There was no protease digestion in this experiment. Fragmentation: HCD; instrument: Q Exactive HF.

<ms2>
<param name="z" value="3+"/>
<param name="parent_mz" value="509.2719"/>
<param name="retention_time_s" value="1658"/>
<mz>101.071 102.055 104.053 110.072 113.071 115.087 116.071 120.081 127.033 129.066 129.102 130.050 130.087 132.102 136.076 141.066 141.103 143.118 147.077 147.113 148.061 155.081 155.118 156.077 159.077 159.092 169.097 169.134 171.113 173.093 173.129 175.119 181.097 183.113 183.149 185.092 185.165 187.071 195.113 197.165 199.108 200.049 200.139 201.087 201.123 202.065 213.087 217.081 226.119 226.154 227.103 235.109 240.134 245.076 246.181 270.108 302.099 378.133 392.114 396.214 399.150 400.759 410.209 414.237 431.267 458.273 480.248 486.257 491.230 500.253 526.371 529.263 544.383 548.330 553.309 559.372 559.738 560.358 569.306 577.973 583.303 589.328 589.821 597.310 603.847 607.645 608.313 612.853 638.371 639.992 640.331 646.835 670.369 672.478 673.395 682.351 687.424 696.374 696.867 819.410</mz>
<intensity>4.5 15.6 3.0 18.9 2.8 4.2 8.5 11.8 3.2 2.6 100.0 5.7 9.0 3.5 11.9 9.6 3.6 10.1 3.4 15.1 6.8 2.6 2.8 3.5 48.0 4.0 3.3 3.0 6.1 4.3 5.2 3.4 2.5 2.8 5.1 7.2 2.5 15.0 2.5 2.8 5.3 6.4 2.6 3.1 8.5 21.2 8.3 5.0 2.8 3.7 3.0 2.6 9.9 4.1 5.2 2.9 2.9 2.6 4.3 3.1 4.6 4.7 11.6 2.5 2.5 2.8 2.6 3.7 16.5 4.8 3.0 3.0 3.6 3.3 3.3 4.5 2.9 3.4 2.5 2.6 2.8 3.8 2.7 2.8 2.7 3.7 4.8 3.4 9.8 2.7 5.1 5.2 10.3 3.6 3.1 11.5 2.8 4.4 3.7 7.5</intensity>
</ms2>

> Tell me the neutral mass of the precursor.
First m/z − 1.00728, then × 3: 1524.794 Da.

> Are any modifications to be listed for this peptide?
Yes, as follows: oxidation on M5.

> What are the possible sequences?
DADEM[+15.9949]YLKGKLVK (0.99)

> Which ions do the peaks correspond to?
102.055: imm(E); 104.053: imm(M); 129.102: y1-H2O+; 130.087: y1-NH3+; 136.076: imm(Y); 147.113: y1+; 159.077: a2+; 187.071: b2+; 246.181: y2+; 302.099: b3+; 392.114: int. DEM[+15.9949]; 544.383: y5+; 548.330: y9++; 603.847: y10-H2O++; 612.853: y10++; 638.371: y11-CH4SO++; 670.369: y11++; 672.478: y6+

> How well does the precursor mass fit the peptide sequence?
Theory gives m/z 509.2692; the error is then +5.3 ppm.